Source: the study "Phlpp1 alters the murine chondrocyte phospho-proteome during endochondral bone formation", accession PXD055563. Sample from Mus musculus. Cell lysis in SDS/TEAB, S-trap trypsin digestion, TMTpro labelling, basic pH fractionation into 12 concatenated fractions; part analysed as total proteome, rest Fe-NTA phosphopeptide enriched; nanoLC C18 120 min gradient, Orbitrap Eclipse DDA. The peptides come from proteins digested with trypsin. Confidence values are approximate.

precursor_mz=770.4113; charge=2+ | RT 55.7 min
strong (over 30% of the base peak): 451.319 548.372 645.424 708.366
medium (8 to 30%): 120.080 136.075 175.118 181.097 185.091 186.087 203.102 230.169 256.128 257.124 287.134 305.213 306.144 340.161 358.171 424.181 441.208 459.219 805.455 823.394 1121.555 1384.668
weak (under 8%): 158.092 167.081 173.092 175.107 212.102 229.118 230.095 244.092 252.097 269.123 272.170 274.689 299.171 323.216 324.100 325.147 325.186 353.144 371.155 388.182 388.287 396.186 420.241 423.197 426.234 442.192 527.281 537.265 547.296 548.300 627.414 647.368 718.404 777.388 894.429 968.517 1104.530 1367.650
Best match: TTANAIYC[Carbamidomethyl]PPK[TMTpro] (firm, 99%)
Mods: carbamidomethylation on C8 and a TMTpro tag on K11; Chemical formula: C62[13C]7H111N15[15N]2O20S; Theoretical neutral mass: 1538.8088 Da; From protein: 26S proteasome non-ATPase regulatory subunit 11 (Psmd11, Q8BG32); Position in protein: 195-205; Observed mass: 1538.808 Da
Annotation:
645.424,y3
548.372,y2
451.319,y1
186.087,internal AN
459.219,b5
257.124,internal ANA
185.091,b2-18
287.134,internal TAN
805.455,y4
256.128,b3-18
136.075,imm. Y
305.213,cleaved tag
358.171,internal TANA
441.208,b5-18
203.102,b2
442.192,b5-17
324.100,internal YC[Carbamidomethyl]
158.092,internal AN-28
299.171,internal NAI
269.123,internal TAN-18
175.107,a2
371.155,b4-17
968.517,y5
627.414,y3-18
388.182,b4
173.092,internal TA